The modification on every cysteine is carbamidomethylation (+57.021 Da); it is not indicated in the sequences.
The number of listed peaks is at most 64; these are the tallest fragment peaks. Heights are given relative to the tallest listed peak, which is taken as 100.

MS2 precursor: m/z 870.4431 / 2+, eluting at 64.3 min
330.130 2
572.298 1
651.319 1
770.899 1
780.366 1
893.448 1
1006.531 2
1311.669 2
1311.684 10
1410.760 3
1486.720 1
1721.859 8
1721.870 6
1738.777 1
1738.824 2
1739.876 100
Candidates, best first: {"EAEVPAHLLEQSFNR": "99%"}
Modified residues: none
Molecular formula: C76H118N22O25
Theoretical neutral mass: 1738.8638 Da
Backbone bonds with an ion: 7 of 14
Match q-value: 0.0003
Observed mass: 1738.872 Da
Order taken from the database: E1-E3, P5-A6, Q11-R15
Marked peaks: 651.319 [y5], 780.366 [y6], 893.448 [y7], 1006.531 [y8], 572.298 [y9++], 1311.684 [y11], 1410.760 [y12], 330.130 [b3], 1739.876 [p]

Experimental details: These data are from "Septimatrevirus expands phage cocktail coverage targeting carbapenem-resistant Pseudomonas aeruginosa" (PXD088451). For digestion, trypsin was used. What were the spectra measured on? timsTOF HT.